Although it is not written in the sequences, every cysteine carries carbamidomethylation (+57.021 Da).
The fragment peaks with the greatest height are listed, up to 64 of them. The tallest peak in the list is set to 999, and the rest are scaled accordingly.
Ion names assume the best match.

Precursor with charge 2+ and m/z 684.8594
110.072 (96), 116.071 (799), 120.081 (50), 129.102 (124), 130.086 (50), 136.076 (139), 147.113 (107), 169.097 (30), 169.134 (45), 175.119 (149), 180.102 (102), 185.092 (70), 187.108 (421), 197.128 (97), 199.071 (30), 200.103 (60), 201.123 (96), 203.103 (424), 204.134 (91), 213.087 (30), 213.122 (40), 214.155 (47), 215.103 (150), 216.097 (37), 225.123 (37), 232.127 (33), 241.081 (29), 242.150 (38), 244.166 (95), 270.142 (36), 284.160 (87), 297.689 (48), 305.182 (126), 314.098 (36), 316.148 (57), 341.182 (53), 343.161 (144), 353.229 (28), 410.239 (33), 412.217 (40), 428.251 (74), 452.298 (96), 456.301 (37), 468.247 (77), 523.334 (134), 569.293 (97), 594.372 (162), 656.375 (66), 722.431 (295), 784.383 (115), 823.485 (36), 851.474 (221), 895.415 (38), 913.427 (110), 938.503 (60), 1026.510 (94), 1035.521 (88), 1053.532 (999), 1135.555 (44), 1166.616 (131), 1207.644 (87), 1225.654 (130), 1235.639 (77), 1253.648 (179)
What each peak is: 116.071 = y1, 203.103 = y2, 353.229 = b3, 452.298 = b4, 523.334 = b5, 594.372 = b6, 297.689 = b6++, 722.431 = b7, 851.474 = b8, 938.503 = b9, 1053.532 = b10, 1166.616 = b11, 1253.648 = b12, 185.092 = y2-H2O, 1035.521 = b10-H2O, 1235.639 = b12-H2O, 1225.654 = a12, 169.134 = internal PV-CO, 197.128 = internal PV, 200.103 = internal AQ, 201.123 = internal LS, 242.150 = internal VAA, 316.148 = internal SDL
Call: RPVVAAQESDLSP - firm
Formula: C58H97N17O21 | Mass error: -0.2 ppm | Intensity explained: 57% | Bonds covered: 10 of 12 | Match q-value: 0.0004 | Neutral mass: 1367.704 Da | Stretches of unproven order: R1-V3

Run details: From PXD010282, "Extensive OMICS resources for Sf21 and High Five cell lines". The study's record names Spodoptera frugiperda and Trichoplusia ni. Recorded for this sample: strain: Sf21; material: cells; extract: tryptic peptides, high pH reversed-phase prefractionated; method: MaxQuant Andromeda peak list, HCD FTMS. Proteolysis: trypsin. The software merged each recognised isotope cluster into one peak at charge 1.